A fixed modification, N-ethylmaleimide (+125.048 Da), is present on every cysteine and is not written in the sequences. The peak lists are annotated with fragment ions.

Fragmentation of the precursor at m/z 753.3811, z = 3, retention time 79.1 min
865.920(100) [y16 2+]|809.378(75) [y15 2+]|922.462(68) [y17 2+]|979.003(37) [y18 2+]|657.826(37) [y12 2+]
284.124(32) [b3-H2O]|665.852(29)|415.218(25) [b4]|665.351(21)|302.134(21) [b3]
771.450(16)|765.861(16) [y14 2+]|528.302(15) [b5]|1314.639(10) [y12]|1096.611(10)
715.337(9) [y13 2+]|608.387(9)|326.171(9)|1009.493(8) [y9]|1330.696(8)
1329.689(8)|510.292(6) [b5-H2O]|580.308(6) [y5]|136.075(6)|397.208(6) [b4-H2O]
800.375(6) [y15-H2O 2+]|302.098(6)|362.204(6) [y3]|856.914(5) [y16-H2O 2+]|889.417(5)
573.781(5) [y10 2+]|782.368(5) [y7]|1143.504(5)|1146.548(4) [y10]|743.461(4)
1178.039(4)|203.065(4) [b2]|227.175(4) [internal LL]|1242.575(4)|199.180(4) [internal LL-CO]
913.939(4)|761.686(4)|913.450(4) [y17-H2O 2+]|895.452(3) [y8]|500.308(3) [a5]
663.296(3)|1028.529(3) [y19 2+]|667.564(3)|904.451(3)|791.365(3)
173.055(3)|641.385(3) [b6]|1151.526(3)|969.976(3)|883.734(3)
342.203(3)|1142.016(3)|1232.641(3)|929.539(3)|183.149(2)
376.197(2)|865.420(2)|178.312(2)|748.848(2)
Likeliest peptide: DSVLLISTDPAHNLSDAFSQK
Match confidence: 99%
Modifications: none; Elemental formula: C98H156N26O35; Calculated mass: 2257.1226 Da; Mass error: -0.5 ppm; Matched intensity: 73%; Order not fixed by the main ion series: D1-S2, P10-A11, S15-D16, A17-F18, S19-K21

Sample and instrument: Species in the dataset: Yarrowia lipolytica and Rhodotorula toruloides. Experimental condition: strain: IFO0880; material: cells; method: label-free data-dependent acquisition, Orbitrap Fusion Lumos. The proteins were cleaved with trypsin. Fragmentation: HCD.